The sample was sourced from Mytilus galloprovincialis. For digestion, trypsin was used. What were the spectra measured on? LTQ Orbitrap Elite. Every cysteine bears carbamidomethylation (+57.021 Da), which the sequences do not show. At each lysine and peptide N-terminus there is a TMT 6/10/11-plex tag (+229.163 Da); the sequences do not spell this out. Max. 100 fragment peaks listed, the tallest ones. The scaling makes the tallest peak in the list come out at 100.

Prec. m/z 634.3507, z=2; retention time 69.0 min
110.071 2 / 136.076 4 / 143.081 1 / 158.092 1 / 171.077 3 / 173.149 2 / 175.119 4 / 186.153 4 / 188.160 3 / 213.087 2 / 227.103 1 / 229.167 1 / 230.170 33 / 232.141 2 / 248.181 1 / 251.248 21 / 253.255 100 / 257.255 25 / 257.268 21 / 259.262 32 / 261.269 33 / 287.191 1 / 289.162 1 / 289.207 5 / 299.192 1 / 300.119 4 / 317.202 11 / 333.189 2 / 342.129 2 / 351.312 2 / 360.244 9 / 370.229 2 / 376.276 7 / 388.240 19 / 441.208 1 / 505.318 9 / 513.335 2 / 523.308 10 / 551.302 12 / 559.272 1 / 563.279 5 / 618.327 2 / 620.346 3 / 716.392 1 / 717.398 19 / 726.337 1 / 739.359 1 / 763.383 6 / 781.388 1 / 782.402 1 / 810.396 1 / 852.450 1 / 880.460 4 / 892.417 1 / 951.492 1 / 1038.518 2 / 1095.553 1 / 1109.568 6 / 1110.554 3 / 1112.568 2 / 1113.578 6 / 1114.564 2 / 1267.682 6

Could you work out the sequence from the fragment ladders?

Precursor neutral mass is 1266.687 Da (m/z 634.3507, charge state 2+).

The y ladder begins at 19.018 (water plus a proton) and is read from the C-terminus:
y1 376.276: +357.258 = K(+229.16)
y2 505.318: +129.042 = E
y3 620.346: +115.028 = D
y4 717.398: +97.052 = P
y5 880.460: +163.062 = Y
y6 951.492: +71.032 = A
Remaining mass between the last y ion and MH+: 316.20 = S with the terminal +229.16

Stepping through the b ions from the N-terminus, beginning from a proton (1.007):
b1 317.202: +316.195 = S with the terminal +229.16
b2 388.240: +71.038 = A
b3 551.302: +163.062 = Y
b5 763.383: +212.081 = possibly D + P
b6 892.417: +129.034 = E
Last b ion to MH+ minus water: 357.27 = K(+229.16)

The peptide SAYPDEK is the match, with a theoretical mass of 1266.686 Da.

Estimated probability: 99%
Interpreted peaks: 136.08 is Y immonium; 230.17 is intact tag; 289.21 is a1; 317.20 is b1; 342.13 is int(PDE); 360.24 is a2; 370.23 is b2-H2O; 376.28 is y1; 388.24 is b2; 505.32 is y2; 523.31 is a3; 551.30 is b3; 620.35 is y3; 717.40 is y4; 763.38 is b5; 880.46 is y5; 892.42 is b6; 951.49 is y6